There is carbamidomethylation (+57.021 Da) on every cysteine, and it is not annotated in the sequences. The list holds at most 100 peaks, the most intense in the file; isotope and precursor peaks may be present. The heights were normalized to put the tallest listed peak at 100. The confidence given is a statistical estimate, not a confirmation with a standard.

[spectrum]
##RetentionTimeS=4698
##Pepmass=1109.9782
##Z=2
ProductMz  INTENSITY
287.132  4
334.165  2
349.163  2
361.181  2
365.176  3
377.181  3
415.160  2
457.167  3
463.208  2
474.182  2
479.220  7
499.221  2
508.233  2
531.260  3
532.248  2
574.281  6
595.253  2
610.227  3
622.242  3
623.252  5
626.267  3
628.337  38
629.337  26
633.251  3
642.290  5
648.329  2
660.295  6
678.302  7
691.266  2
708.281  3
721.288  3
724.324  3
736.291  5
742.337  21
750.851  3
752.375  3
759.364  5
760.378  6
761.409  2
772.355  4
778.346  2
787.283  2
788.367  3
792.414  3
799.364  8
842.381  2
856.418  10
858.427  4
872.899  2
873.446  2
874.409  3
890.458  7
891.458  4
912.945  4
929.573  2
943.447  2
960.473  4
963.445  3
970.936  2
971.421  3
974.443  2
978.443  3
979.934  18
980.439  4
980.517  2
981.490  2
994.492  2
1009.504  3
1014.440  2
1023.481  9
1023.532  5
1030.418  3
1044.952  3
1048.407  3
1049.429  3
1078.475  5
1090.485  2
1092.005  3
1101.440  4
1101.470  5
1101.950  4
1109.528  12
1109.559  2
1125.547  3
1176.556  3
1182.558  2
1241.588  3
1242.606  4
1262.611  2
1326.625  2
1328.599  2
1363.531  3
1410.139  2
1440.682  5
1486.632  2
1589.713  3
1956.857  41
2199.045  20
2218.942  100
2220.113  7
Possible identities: {"DFPDFNPSQDAETLYNAM(+15.99)K": "90%"}
Modified residues: oxidation on M18; Elemental formula: C97H139N23O35S; Calculated monoisotopic mass: 2217.9525 Da; Share of listed intensity explained: 37%; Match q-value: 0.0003; Measured neutral mass: 2217.942 Da; Order not fixed by the main ion series: D1-F2, P3-D4, P7-E12, T13-L14, A17-K19
Ions assigned:
365.176 y3
457.167 b4-H2O
479.220 y4
622.242 b5
642.290 y5
736.291 b6
742.337 y13(2+)
799.364 y14(2+)
856.418 y7
872.899 y15(2+)
1030.418 b9-H2O
1101.470 prec-NH3(2+)
1363.531 b12
1956.857 y17
2218.942 prec

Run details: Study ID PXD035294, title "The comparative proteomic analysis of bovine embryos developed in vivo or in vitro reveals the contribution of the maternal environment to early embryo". Organism: Bos taurus. The digesting enzyme was trypsin. Spectrometer: timsTOF.